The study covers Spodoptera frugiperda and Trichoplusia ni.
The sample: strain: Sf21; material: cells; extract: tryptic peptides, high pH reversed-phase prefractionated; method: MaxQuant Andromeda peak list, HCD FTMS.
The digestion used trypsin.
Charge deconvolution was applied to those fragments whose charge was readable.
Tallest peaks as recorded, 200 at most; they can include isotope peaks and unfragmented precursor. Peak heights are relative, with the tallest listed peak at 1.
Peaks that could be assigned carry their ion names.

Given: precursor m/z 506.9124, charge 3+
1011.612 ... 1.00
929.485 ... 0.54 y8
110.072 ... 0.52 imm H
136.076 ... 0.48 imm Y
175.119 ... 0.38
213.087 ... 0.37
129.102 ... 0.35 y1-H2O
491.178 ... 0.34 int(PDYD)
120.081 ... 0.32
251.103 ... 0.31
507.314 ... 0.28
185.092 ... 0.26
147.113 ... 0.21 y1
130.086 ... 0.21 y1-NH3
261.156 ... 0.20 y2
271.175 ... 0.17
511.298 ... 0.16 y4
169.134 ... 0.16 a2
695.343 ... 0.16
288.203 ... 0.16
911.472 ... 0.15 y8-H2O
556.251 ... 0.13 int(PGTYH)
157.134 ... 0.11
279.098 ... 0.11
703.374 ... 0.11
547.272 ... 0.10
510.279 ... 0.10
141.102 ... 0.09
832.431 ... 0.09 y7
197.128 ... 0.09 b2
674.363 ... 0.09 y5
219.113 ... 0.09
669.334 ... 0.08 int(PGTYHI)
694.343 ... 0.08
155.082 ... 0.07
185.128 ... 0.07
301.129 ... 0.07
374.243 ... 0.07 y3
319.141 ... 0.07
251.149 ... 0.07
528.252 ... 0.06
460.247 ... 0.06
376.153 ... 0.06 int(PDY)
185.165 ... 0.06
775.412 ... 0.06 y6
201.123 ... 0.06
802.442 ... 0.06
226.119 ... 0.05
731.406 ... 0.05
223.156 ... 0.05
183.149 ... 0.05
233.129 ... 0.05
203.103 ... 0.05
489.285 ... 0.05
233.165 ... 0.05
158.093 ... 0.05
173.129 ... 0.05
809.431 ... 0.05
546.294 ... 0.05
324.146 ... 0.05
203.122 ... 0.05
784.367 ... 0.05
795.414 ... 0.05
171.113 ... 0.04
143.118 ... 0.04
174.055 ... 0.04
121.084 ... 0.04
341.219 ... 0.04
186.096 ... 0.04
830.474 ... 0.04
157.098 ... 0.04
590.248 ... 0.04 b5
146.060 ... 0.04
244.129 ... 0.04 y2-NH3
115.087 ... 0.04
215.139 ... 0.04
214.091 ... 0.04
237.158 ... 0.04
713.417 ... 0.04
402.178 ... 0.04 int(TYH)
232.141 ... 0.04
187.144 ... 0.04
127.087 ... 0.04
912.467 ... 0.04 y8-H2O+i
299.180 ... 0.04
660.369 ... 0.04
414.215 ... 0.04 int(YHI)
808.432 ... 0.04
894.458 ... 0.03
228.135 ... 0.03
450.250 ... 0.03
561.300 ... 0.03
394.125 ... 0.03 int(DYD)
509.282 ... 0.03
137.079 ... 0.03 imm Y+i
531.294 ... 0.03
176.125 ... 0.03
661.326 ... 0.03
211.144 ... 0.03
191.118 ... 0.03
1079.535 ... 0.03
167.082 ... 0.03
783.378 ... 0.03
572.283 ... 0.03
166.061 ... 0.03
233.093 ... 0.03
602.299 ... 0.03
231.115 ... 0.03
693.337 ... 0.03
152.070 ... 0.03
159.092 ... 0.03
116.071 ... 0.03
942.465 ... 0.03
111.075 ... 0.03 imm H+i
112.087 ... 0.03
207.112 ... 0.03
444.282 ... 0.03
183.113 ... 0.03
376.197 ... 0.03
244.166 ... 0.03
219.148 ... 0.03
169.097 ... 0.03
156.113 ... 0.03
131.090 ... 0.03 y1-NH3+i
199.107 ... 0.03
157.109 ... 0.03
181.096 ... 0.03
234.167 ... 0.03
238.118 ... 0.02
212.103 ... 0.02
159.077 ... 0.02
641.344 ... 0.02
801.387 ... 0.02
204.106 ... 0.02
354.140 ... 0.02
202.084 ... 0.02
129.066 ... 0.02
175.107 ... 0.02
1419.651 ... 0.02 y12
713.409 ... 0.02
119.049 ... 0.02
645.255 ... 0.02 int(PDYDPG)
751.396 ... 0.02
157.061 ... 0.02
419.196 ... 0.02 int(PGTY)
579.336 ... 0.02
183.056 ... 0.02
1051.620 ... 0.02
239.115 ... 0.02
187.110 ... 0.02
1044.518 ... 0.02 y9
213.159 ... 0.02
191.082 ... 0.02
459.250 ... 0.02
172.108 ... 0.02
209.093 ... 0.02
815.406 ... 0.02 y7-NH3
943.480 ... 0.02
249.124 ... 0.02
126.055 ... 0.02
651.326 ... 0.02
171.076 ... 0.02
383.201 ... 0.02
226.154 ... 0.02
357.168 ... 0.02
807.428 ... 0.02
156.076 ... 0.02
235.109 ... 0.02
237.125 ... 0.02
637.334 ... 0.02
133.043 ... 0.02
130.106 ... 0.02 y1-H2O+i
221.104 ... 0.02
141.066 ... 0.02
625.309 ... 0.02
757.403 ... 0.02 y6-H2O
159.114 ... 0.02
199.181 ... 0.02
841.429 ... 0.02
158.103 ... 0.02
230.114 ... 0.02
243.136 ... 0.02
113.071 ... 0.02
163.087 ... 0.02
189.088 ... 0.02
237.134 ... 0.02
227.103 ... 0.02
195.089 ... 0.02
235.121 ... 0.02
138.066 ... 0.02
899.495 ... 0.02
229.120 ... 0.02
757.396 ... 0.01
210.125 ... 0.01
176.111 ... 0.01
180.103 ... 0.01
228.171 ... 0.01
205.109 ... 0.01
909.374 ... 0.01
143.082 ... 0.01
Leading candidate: VPDYDPGTYHINK 99%
PTMs: none | Mass error: +0.2 ppm | Share of listed intensity explained: 34% | Bonds covered: 11 of 12 | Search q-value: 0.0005 | Neutral mass: 1517.715 Da